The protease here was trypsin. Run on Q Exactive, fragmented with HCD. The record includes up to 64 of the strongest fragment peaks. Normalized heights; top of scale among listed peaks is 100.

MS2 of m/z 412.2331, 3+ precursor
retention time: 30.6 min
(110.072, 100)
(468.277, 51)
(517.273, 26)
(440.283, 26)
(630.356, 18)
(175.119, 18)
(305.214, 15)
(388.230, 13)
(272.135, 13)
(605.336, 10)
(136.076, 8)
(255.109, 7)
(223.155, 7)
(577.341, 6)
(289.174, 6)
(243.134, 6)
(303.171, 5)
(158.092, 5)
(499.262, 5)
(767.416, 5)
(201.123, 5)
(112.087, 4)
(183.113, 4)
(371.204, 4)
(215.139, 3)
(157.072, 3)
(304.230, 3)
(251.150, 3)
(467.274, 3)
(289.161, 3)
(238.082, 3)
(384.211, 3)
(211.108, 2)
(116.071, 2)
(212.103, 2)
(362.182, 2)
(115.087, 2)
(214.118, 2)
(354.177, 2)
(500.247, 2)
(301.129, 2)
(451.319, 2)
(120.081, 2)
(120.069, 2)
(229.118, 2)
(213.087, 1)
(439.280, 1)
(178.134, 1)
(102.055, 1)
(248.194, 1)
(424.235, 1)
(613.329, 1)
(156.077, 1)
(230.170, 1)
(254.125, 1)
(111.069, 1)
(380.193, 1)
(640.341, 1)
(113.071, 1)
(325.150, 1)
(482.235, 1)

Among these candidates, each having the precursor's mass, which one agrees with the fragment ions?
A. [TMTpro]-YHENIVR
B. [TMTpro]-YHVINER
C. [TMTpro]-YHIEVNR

Selected: C, [TMTpro]-YHIEVNR. Per candidate, the matched b and y ions number 7 for A, 7 for B and 11 for C.

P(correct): 0.99
Interpreted peaks: y1 at 175.12; y2 at 289.16; y3 at 388.23; y4 at 517.27; y5 at 630.36; y6 at 767.42; y6 2+ at 384.21; b1 at 468.28; b2 at 605.34; b2 2+ at 303.17; b4 2+ at 424.24; y1-NH3 at 158.09; y2-NH3 at 272.14; y3-NH3 at 371.20; y4-H2O at 499.26; y4-NH3 at 500.25; y5-NH3 at 613.33; a1 at 440.28; a2 at 577.34; internal EV-CO at 201.12; internal EV-H2O at 211.11; internal VN at 214.12; internal IE-CO at 215.14; internal HI-CO at 223.16; internal EV at 229.12; internal IE at 243.13; internal HI at 251.15; internal HIE-H2O at 362.18; internal HIE at 380.19; Imm-E at 102.06; Imm-H at 110.07; Imm-R-NH3 at 112.09; Imm-Y at 136.08; tag ion at 305.21